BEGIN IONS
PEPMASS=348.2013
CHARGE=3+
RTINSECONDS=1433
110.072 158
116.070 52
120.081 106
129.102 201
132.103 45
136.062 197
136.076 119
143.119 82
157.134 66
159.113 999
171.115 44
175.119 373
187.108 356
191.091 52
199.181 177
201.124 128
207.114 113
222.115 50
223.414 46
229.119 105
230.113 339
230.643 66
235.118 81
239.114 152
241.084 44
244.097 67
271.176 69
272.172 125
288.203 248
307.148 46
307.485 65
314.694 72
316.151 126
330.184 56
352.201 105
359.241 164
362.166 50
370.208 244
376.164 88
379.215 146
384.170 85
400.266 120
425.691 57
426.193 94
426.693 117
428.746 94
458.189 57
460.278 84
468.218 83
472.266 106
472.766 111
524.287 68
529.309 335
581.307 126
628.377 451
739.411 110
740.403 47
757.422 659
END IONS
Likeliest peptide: VSVEVEKPR, 99%
Modified residues: none | Formula: C45H79N13O15 | Intensity explained: 55% | Bonds covered: 8 of 8 | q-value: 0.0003 | Protein match: Ketohexokinase (KHK, P50053) | Species: Homo sapiens | Precursor neutral mass: 1041.582 Da | Stretches of unproven order: none
Peak annotations: {"a2": 159.113, "y6": 757.422, "y5": 628.377, "y1": 175.119, "b2": 187.108, "y4": 529.309, "y6-18^2": 370.208, "y6^2": 379.215, "int. VE-28": 201.124, "int. SVE": 316.151, "y2": 272.172, "y3": 400.266, "y8^2 M+1": 472.766, "y6-18": 739.411, "y8^2": 472.266, "int. VE": 229.119, "y7^2": 428.746, "y5^2": 314.694, "y6-17": 740.403}

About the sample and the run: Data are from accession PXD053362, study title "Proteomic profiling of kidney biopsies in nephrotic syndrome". This sample is of Homo sapiens origin. Conditions of this sample: material: laser-microdissected kidney biopsy tissue (FFPE); clinical group: idiopathic nephrotic syndrome. Digested with trypsin. Acquisition details: instrument Orbitrap Exploris 480, fragmentation HCD.